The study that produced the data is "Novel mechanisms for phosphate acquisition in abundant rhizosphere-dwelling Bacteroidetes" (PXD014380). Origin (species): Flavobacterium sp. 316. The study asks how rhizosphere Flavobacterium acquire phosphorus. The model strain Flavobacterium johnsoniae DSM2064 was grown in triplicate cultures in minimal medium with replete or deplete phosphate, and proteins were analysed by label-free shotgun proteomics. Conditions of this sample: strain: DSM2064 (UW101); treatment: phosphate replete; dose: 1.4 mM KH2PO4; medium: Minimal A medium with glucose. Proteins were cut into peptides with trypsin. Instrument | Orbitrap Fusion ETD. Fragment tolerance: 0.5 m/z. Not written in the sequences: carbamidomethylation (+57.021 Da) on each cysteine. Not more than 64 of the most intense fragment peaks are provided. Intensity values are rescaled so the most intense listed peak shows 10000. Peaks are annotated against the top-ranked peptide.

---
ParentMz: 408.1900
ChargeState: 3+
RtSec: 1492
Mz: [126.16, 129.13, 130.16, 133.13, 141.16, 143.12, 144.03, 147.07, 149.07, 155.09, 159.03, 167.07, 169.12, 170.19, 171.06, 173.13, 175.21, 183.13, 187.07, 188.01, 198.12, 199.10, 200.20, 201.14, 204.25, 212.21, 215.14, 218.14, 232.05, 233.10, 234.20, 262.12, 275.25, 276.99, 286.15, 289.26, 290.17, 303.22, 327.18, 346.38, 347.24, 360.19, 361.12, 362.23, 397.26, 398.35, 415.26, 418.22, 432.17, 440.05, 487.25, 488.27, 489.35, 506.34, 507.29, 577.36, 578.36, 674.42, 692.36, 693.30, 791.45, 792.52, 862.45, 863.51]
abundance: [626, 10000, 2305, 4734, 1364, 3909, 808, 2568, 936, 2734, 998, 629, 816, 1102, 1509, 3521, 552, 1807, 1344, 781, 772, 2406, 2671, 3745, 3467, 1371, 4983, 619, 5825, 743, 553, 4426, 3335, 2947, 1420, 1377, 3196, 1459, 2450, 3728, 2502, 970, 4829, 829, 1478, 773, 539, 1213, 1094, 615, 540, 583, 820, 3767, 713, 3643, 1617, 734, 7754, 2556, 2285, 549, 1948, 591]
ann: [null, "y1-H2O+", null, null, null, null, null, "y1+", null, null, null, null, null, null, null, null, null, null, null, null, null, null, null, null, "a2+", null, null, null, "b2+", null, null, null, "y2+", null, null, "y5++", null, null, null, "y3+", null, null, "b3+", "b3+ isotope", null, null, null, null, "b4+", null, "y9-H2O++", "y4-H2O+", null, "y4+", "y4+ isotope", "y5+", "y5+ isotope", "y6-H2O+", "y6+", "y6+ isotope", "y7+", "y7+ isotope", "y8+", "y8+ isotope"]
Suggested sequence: ACEAVDACAKK, high, 99%
PTMs: only the fixed ones
Chemical formula: C48H83N15O18S2
Share of listed intensity explained: 47%
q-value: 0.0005
Observed mass: 1221.548 Da